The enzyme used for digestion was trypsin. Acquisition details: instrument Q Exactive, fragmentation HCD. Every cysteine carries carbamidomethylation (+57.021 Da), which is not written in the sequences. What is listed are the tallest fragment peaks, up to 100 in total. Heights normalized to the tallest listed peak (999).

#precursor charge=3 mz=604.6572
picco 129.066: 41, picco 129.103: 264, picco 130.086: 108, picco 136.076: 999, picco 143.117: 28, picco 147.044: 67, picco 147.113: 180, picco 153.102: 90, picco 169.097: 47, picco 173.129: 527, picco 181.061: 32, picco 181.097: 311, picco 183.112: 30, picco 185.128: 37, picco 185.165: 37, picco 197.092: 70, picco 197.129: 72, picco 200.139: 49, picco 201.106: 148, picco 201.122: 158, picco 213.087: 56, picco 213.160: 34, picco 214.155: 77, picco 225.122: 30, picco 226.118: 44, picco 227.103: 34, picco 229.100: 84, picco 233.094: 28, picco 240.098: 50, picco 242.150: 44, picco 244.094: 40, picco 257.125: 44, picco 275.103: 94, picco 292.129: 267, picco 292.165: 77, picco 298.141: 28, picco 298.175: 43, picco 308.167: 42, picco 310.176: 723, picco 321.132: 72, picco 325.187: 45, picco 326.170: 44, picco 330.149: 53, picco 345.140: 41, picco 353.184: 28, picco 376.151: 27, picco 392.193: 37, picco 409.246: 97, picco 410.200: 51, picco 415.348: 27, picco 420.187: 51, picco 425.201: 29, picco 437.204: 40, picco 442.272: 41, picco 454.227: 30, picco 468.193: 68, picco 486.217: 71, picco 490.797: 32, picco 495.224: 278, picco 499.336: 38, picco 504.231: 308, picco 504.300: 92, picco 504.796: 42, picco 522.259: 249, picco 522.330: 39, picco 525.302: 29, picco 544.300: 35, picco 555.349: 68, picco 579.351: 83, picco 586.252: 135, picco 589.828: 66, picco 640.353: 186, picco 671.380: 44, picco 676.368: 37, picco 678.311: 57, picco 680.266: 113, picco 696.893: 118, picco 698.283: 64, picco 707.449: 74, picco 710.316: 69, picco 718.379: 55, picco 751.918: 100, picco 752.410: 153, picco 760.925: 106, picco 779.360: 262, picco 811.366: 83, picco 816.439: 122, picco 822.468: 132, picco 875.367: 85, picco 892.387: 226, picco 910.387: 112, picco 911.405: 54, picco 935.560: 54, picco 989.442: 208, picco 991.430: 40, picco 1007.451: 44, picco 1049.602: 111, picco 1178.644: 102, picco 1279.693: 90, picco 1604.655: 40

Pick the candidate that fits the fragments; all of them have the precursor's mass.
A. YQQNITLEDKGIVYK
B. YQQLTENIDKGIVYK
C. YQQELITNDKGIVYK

Final answer: B, YQQLTENIDKGIVYK.

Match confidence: very strong, 99%
Peaks accounted for:
| m/z | ion |
|---|---|
| 136.076 | immonium Y |
| 310.176 | y(2) |
| 292.129 | b(2) |
| 129.103 | y(1)-18 |
| 640.353 | y(11)^2+ |
| 147.113 | y(1) |
| 752.410 | y(13)-17^2+ |
| 822.468 | y(7) |
| 816.439 | y(14)-17^2+ |
| 696.893 | y(12)^2+ |
| 1049.602 | y(9) |
| 130.086 | y(1)-17 |
| 760.925 | y(13)^2+ |
| 1178.644 | y(10) |
| 751.918 | y(13)-18^2+ |
| 409.246 | y(3) |
| 275.103 | b(2)-17 |
| 1279.693 | y(11) |
| 579.351 | y(5) |
| 292.165 | y(2)-18 |
| 707.449 | y(6) |
| 589.828 | y(10)^2+ |
| 935.560 | y(8) |
| 420.187 | b(3) |
| 345.140 | internal TEN |
| 522.330 | y(4) |
| 392.193 | a(3) |
| 525.302 | y(9)^2+ |